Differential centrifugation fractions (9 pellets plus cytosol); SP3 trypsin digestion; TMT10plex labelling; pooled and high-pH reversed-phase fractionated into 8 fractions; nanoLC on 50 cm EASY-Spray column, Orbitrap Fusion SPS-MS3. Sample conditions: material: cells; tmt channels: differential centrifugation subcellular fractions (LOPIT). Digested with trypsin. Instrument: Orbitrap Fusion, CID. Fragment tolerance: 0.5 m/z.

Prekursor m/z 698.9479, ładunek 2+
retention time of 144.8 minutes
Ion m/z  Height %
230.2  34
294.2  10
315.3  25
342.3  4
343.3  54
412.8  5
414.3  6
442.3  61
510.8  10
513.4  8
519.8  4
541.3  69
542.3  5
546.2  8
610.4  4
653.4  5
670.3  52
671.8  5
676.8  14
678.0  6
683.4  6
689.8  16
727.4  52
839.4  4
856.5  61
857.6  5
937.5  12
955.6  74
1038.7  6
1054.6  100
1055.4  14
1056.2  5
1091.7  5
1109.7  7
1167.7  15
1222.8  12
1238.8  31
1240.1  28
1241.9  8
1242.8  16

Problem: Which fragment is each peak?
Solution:
  670.3 y6+
  856.5 y7+ +W
  955.6 y8+ +V
  1054.6 y9+ +V
  343.3 b1+ +(tmt)-I
  442.3 b2+ +V
  541.3 b3+ +V
  727.4 b4+ +W
  937.5 b6+ +PL
  1038.7 b7+ +T
  1109.7 b8+ +A
  1222.8 b9+ +L
  342.3 y3-NH3+
  653.4 y6-NH3+
  839.4 y7-NH3+
  1091.7 b8-H2O+
  315.3 a1+
  414.3 a2+
  513.4 a3+
  689.8 precursor-H2O++
  542.3 b3+ isotope
  857.6 y7+ isotope

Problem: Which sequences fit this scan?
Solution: (tmt)-IVVWPLTALR
Conf.: firm, 99%
Alternatives: -

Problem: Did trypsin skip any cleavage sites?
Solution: No missed cleavages.